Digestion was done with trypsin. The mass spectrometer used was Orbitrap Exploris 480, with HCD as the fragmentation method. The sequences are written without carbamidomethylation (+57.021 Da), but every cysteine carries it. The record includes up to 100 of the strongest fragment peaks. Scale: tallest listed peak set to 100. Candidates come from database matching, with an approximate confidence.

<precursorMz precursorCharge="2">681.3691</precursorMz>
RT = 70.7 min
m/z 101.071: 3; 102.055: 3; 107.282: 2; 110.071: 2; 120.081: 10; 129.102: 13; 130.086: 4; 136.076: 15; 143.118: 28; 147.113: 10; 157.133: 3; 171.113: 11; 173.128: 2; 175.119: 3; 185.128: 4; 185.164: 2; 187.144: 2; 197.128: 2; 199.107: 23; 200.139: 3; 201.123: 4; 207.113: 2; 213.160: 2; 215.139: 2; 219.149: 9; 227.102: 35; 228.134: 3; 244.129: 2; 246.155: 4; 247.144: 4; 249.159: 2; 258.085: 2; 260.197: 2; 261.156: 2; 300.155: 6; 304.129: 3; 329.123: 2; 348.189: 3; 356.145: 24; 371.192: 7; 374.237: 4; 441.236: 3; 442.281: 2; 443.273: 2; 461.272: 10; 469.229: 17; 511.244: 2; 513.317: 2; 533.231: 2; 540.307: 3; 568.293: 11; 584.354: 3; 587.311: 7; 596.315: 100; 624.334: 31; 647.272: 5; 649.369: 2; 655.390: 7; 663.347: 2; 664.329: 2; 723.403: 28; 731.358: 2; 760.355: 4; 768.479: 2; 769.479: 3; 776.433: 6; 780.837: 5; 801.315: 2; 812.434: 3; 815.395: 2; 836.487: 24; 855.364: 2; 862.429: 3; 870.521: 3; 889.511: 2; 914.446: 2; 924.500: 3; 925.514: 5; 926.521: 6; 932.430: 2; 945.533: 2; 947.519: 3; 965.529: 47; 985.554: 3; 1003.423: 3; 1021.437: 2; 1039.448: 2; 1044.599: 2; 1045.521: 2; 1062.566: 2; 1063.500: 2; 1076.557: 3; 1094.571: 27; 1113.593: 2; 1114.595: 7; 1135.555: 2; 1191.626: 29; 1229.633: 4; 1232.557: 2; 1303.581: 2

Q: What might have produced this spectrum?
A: AVPEELVYSGGLK, almost certain

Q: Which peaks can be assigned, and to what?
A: E immonium 102.055; y1-H2O 129.102; y1-NH3 130.086; Y immonium 136.076; a2 143.118; y1 147.113; b2 171.113; LV-CO internal 185.164; VP internal 197.128; PE-CO internal 199.107; LV internal 213.160; PE internal 227.102; GGL internal 228.134; y2 260.197; PEE internal 356.145; y4 374.237; y5 461.272; PEEL internal 469.229; y11-H2O^2 587.311; y11^2 596.315; y6 624.334; y7 723.403; PEELVY internal 731.358; y8 836.487; y9-H2O 947.519; y9 965.529; b10 1045.521; y10-H2O 1076.557; y10 1094.571; y11 1191.626
Probable co-eluting peptide: ADIALPCATQNELNGDDAR [z=3] - y1 175.119; y2 246.155; b3 300.155; b4 371.192; y5 533.231; y6 647.272; y7 760.355; y11 1232.557; y12 1303.581